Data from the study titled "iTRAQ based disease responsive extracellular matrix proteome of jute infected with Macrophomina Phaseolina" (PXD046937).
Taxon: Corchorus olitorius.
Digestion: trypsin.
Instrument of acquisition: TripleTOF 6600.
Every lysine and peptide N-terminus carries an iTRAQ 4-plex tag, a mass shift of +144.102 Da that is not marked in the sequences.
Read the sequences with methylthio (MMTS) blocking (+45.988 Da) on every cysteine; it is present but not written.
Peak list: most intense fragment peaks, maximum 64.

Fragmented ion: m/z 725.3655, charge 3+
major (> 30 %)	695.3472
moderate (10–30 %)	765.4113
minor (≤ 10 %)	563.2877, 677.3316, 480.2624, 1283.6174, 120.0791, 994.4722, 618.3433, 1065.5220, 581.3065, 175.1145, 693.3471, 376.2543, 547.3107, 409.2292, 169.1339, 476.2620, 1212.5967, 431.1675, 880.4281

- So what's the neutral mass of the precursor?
  Neutral mass: 2173.075 Da; formula: (m/z − 1.00728) × 3.

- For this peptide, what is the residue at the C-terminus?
  Arginine, written R.

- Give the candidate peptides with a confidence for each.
  TYATNPVAFANDFAAAMVR [99%]

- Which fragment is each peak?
  175.11 = y1 +R, 476.26 = y4 +AMV, 547.31 = y5 +A, 618.34 = y6 +A, 765.41 = y7 +F, 880.43 = y8 +D, 994.47 = y9 +N, 1065.52 = y10 +A, 1212.60 = y11 +F, 1283.62 = y12 +A, 409.23 = b2 +TY, 480.26 = b3 +A, 581.31 = b4 +T, 695.35 = b5 +N, 563.29 = b4-H2O, 677.33 = b5-H2O, 120.08 = imm. F

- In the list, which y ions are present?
  y1, y4, y5, y6, y7, y8, y9, y10, y11 and y12.